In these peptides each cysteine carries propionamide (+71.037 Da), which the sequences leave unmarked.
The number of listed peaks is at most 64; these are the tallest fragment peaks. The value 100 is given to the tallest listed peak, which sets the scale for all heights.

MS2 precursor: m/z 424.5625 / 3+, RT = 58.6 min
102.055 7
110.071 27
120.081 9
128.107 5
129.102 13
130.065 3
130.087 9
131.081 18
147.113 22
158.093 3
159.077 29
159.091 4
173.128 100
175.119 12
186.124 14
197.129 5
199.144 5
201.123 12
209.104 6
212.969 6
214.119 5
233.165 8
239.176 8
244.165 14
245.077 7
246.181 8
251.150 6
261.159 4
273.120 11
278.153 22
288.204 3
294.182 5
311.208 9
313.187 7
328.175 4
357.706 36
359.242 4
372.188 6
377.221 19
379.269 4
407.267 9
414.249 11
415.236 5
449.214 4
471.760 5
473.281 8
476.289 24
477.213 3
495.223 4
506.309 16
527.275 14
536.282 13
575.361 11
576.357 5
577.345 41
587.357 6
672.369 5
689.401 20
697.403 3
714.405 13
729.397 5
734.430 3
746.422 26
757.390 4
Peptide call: SIEDIHAFAIR - confident
Mods: none | Molecular formula: C57H90N16O17 | Error: -1.0 ppm | Matched intensity: 46%
Labelled peaks: imm E at 102.055; imm H at 110.071; imm F at 120.081; y1-NH3+ at 158.093; a2+ at 173.128; y1+ at 175.119; b2+ at 201.123; int HA at 209.104; int ED at 245.077; int IH at 251.150; y2+ at 288.204; y6++ at 357.706; y3+ at 359.242; y7++ at 414.249; y8++ at 471.760; int EDIH at 495.223; y4+ at 506.309; y9-H2O++ at 527.275; y9++ at 536.282; y5+ at 577.345; y6+ at 714.405

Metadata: The sample was prepared from Bos taurus. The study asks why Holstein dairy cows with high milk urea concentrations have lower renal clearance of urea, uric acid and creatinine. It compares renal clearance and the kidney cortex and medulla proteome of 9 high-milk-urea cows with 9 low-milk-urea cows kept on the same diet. Sample details: strain: German Holstein; material: kidney cortex and medulla; medium: total mixed ration, 15% crude protein. The enzyme used for digestion was trypsin. Note that the instrument was Q Exactive HF.